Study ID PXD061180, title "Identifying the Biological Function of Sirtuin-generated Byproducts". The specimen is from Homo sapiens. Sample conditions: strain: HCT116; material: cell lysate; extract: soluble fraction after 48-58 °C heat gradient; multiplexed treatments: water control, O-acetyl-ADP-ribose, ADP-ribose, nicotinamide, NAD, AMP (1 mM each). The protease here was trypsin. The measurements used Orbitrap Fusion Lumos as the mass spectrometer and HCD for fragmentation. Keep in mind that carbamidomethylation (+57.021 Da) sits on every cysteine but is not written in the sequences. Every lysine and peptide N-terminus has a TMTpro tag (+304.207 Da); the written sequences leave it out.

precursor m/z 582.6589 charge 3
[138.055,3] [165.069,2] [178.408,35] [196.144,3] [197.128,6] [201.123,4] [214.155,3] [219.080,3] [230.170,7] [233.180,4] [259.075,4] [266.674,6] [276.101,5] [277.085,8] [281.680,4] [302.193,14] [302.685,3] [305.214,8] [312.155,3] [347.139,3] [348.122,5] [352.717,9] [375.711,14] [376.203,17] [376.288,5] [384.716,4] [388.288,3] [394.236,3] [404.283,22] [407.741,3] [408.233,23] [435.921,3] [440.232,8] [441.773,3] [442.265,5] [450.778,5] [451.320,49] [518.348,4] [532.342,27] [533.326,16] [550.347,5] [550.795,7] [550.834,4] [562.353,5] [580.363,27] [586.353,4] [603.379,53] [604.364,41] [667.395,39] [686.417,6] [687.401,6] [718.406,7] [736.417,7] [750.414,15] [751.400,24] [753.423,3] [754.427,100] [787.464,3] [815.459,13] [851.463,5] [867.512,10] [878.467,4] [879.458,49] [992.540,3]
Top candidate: VQAM[+15.9949]Q[+0.9840]ISSEK (prob. 0.85); else VQ[+0.9840]AM[+15.9949]QISSEK (prob. 0.15)
Modifications: oxidation on M4 and deamidation on Q5; Elemental formula: C62[13C]14H130N14[15N]4O25S; Calculated monoisotopic mass: 1744.9526 Da; Matched intensity: 60%; Bonds covered: 9 of 9; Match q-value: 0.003; Source protein: Protein CDV3 homolog (CDV3, Q9UKY7); Observed mass: 1744.955 Da
What each peak is for the first candidate: y1 = 451.320, y2 = 580.363, y3 = 667.395, y4 = 754.427, y5 = 867.512, b1 = 404.283, b2 = 532.342, b3 = 603.379, b4 = 750.414, b5 = 879.458, b6 = 992.540, y2-H2O = 562.353, y2-H2O^2+ = 281.680, y4-H2O = 736.417, b3-NH3 = 586.353, b4-CH4SO = 686.417, b5-CH4SO = 815.459, a1 = 376.288, a5 = 851.463, internal IS = 201.123, internal AM[+15.9949] = 219.080, internal M[+15.9949]Q[+0.9840] = 277.085, internal QAM[+15.9949] = 347.139, internal AM[+15.9949]Q[+0.9840] = 348.122, intact tag = 305.214